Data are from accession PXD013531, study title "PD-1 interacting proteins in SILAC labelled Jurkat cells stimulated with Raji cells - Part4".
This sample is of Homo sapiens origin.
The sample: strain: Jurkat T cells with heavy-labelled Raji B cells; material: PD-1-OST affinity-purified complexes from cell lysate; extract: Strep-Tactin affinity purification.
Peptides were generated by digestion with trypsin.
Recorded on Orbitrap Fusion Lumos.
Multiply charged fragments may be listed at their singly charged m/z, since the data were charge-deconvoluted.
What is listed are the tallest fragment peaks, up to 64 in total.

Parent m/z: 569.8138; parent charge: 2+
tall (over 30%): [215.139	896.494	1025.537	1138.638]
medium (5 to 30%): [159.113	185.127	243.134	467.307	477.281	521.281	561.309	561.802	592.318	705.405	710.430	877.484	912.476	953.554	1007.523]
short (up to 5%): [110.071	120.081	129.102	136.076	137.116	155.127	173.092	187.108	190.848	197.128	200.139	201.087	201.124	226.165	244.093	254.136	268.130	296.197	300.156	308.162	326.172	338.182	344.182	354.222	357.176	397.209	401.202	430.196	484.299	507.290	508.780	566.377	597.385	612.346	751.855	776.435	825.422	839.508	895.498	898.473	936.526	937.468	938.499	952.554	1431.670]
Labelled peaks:
mz,ion
155.13,y1+
226.17,y2+
354.22,y3+
467.31,y4+
566.38,y5+
710.43,y7+
896.49,y9+
1025.54,y10+
243.13,b2+
300.16,b3+
137.12,y1-H2O+
1007.52,y10-H2O+
215.14,a2+
159.11,internal-SV-CO
187.11,internal-SV
244.09,internal-GEG
Proposed peptide: IEGEGSVLQAK[Label:13C(6)15N(2)] [99%]
PTMs: a heavy SILAC label on K11; Formula: C42[13C]6H83N11[15N]2O18; Calculated mass: 1137.6121 Da; Precursor error: +0.8 ppm; Intensity explained: 50%; Bond coverage: 9 of 10; From protein: Major vault protein (MVP, Q14764); Residues: 735-745; Organism: Homo sapiens; Measured neutral mass: 1137.613 Da; Residues whose order the peaks leave open: G5-S6